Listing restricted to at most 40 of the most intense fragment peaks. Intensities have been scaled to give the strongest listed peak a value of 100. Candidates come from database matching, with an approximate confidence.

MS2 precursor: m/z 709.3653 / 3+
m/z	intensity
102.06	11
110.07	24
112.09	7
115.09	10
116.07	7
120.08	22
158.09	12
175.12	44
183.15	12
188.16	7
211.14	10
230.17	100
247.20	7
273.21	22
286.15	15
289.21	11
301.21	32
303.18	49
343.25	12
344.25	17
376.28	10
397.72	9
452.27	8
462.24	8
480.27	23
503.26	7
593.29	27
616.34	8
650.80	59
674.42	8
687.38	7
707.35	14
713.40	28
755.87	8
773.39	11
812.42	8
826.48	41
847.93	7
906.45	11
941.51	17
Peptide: not identified

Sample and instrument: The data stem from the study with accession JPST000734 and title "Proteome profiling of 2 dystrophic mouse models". Sample from Mus musculus. Recorded for this sample: strain: C57BL/6 background; material: tibialis anterior muscle; health: mixed: healthy and Duchenne muscular dystrophy models; multiplexed genotypes: wild type, mdx, mdx52 (3 mice each); fraction: IEF fraction 36. The protease here was trypsin. Instrument = Q Exactive; fragmentation = HCD.